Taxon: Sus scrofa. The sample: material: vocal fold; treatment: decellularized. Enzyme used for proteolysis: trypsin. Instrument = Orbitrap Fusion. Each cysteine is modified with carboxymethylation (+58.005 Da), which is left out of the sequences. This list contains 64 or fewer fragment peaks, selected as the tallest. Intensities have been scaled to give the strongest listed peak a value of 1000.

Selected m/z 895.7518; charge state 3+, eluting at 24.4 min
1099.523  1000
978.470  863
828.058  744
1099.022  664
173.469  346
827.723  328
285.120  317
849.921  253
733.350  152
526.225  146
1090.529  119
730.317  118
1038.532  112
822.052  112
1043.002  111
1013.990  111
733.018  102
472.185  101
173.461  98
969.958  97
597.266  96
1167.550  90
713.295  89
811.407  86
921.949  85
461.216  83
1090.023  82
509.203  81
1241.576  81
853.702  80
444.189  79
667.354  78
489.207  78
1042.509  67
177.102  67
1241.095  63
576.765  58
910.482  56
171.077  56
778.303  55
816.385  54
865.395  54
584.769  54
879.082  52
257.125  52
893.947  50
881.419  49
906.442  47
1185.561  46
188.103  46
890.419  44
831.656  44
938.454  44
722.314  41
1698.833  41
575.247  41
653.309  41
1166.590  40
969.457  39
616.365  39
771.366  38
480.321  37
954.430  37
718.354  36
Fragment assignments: 667.35 is y7 | 811.41 is y9 +GS | 910.48 is y10 +V | 1038.53 is y12 +GA | 1166.59 is y13 +Q | 1698.83 is y19 | 849.92 is y19++ | 921.95 is y21++ +GS | 978.47 is y22++ +P[+15.9949] | 1013.99 is y23++ +A | 1042.51 is y24++ +G | 1099.02 is y25++ +P[+15.9949] | 1241.10 is y28++ +P[+15.9949]GN | 827.72 is y28+++ | 489.21 is b5 | 730.32 is b8 +P[+15.9949]GA | 969.46 is y22-H2O++ | 969.96 is y22-NH3++ | 1090.02 is y25-H2O++ | 472.19 is b5-NH3 | 713.30 is b8-NH3 | 177.10 is a2 | 461.22 is a5 | 257.13 is int QGA | 285.12 is int P[+15.9949]GN | 526.23 is int P[+15.9949]GNP[+15.9949]GA | 828.06 is y28+++ isotope | 1043.00 is y24++ isotope | 1090.53 is y25-H2O++ isotope | 1099.52 is y25++ isotope
Candidate: GFP[+15.9949]GNP[+15.9949]GAP[+15.9949]GSP[+15.9949]GPAGHQGAVGSP[+15.9949]GPAGPR
ID confidence: 0.30
Next best: none
Neutral mass: 2684.234 Da